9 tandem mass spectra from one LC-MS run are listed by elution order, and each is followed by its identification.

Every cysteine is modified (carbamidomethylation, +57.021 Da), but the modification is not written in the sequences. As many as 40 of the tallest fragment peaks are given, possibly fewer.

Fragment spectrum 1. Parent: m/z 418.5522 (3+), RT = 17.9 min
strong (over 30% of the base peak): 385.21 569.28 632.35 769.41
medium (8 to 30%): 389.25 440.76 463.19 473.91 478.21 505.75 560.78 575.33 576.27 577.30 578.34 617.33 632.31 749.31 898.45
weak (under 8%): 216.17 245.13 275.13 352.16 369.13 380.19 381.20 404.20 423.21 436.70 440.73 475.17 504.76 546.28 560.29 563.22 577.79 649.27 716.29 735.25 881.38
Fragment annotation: 632.35 [y5+], 769.41 [y6+], 385.21 [y6++], 569.28 [y9-NH3++], 575.33 [y4+], 898.45 [y7+], 389.25 [y3+], 440.73 [y7-H2O++], 577.79 [y9++]
Top candidate: VQQEHGWLTR
Match probability: 99%

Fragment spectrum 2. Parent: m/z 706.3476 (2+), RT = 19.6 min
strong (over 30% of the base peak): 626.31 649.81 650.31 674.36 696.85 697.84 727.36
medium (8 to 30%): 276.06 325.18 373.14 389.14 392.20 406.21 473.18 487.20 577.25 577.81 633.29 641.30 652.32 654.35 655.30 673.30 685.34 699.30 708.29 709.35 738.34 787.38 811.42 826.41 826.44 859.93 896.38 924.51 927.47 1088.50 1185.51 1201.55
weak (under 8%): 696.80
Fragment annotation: 650.31 [y11++ isotope], 649.81 [y11++], 626.31 [y5+], 697.84 [prec-NH3++], 727.36 [y6+], 633.29 [b11++], 826.44 [y7+], 641.30 [y11-NH3++], 685.34 [b6+], 392.20 [y3+], 1201.55 [y10+], 709.35 [y6-H2O+], 673.30 [int(PNCTVT)], 473.18 [int(PNCT)], 325.18 [b3+], 927.47 [y8+]
Top candidate: IPNCTVTPHMNK
Match probability: 99%

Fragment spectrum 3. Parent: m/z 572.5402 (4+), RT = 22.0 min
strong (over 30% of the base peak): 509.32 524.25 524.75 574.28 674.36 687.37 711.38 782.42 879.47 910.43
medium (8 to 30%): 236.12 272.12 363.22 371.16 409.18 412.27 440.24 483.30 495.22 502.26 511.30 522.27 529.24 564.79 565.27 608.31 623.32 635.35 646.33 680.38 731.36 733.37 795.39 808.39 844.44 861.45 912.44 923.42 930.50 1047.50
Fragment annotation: 879.47 [y8+], 509.32 [y4+], 711.38 [y6+], 782.42 [y7+], 440.24 [y8++], 371.16 [int(PASD)], 363.22 [int(PHK)], 412.27 [y3+], 409.18 [int(AEAH)]
Top candidate: AAELAEAHITGQDTPASDPHKK
Match probability: 90%

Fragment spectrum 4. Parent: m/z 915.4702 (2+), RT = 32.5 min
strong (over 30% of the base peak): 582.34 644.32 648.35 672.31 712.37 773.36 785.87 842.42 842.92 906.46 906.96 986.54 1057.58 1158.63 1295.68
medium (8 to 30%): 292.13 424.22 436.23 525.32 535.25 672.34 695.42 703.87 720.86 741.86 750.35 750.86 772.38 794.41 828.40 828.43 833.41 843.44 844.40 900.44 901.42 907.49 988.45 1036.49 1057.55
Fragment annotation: 906.96 [prec-NH3++], 842.92 [b17++ isotope], 672.31 [b6+], 785.87 [b16++], 773.36 [b7+], 986.54 [y10+], 906.46 [prec-H2O++], 842.42 [b17++], 712.37 [y14++], 1158.63 [y12+], 1057.58 [y11+], 644.32 [b13-H2O++], 1295.68 [y13+], 582.34 [y6+], 648.35 [y13++], 833.41 [b17-H2O++], 750.86 [b15++ isotope], 703.87 [y14-NH3++], 535.25 [b5+], 844.40 [b8+], 750.35 [b15++], 901.42 [b9+], 292.13 [int(YQ)], 525.32 [y5+], 988.45 [b10+], 695.42 [y7+], 843.44 [y16++]
Top candidate: SGVYQHTAGSFLGGHAIK
Match probability: 99%

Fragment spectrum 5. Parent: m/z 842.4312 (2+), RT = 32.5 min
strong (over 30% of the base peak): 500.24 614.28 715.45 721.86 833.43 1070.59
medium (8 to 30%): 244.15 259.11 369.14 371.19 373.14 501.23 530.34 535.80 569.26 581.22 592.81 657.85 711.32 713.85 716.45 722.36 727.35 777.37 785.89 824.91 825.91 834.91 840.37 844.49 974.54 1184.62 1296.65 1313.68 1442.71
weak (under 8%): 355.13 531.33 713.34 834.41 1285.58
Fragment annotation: 1070.59 [y9+], 614.28 [b5+], 500.24 [b4+], 715.45 [y6+], 833.43 [prec-H2O++], 721.86 [y12++], 844.49 [y7+], 1184.62 [y10+], 371.19 [b3+], 592.81 [y10++], 785.89 [y13++], 569.26 [b10-NH3++], 777.37 [y13-NH3++], 1313.68 [y11+], 373.14 [int(EEN)], 840.37 [b7+], 1442.71 [y12+], 1296.65 [y11-NH3+], 711.32 [b6+], 535.80 [y9++], 355.13 [int(EEN-H2O)], 713.34 [y12-NH3++]
Top candidate: LQEENPEEGKELLR
Match probability: 99%

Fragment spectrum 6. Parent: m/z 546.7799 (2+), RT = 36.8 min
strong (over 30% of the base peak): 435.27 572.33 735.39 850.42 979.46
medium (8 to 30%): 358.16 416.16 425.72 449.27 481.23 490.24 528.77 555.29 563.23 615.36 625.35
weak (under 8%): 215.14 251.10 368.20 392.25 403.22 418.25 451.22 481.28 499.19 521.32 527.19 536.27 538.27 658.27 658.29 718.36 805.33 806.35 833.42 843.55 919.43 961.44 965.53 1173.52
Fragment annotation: 850.42 [y6+], 572.33 [y4+], 435.27 [y3+], 979.46 [y7+], 735.39 [y5+], 490.24 [y7++], 563.23 [int(DYHF)], 425.72 [y6++], 481.23 [y7-H2O++], 358.16 [b3+], 416.16 [int(DYH)], 718.36 [y5-NH3+], 215.14 [a2+], 368.20 [y5++], 538.27 [prec-NH3++], 961.44 [y7-H2O+], 658.29 [b5+], 418.25 [y3-NH3+]
Top candidate: LEDYHFLR
Match probability: 99%

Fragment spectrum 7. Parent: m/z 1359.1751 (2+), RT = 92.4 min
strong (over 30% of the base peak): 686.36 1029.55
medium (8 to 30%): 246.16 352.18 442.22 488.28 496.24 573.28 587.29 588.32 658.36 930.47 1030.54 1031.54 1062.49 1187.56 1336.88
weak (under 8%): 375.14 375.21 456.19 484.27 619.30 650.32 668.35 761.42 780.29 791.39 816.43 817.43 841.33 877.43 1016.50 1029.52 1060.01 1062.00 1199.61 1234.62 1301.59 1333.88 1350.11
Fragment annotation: 686.36 [b7+], 1029.55 [b10+], 658.36 [a7+], 587.29 [b6+], 930.47 [b9+], 488.28 [y4+], 246.16 [y2+], 1016.50 [y18++], 668.35 [b7-H2O+], 375.14 [int(GAMD)]
Top candidate: IGAMDVVPFVPVQNATMADCIEIAR
Match probability: 90%

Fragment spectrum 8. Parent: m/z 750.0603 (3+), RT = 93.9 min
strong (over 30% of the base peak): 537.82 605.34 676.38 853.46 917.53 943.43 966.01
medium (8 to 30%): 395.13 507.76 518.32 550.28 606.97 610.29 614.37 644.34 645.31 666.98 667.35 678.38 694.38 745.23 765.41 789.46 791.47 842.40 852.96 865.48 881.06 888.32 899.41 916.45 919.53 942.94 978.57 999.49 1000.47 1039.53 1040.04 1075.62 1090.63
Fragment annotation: 676.38 [y6+], 966.01 [y17++], 605.34 [y5+], 917.53 [y8+], 853.46 [y15++ isotope], 1040.04 [y18++ isotope], 789.46 [y7+], 852.96 [y15++], 1039.53 [y18++], 644.34 [y17+++], 518.32 [y4+]
Top candidate: GIFPEPEHDPVIQIASMVIR
Match probability: 90%

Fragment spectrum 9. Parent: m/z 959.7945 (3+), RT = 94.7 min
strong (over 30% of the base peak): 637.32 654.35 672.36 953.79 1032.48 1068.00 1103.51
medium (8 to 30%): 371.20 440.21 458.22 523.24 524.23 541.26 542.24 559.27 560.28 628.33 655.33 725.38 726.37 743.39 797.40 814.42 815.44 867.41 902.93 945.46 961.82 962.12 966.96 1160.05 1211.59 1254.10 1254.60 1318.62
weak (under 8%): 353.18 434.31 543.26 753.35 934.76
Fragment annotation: 953.79 [prec-H2O+++], 1103.51 [y20++], 1068.00 [y19++], 1032.48 [y18++], 654.35 [b6-H2O+], 672.36 [b6+], 1160.05 [y21++], 966.96 [y17++], 743.39 [b7+], 726.37 [b7-NH3+], 867.41 [y15++], 1318.62 [y24++], 655.33 [b6-NH3+], 559.27 [b5+], 458.22 [b4+], 797.40 [b8-NH3+], 371.20 [b3+], 902.93 [y16++], 542.24 [b5-NH3+], 1254.10 [y23++], 541.26 [b5-H2O+], 725.38 [b7-H2O+], 814.42 [b8+], 440.21 [b4-H2O+], 753.35 [y13++], 353.18 [b3-H2O+]
Top candidate: QLESTIAAMQADLDEAVSELKNSEER
Match probability: 90%

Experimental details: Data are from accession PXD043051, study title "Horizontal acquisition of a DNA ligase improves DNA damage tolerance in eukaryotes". In terms of species, the sample is from Adineta vaga. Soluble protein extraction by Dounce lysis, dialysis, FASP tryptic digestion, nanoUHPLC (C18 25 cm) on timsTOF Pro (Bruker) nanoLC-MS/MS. Sample conditions: material: whole animal soluble protein extract. Digestion: trypsin. Analysis was carried out on timsTOF Pro.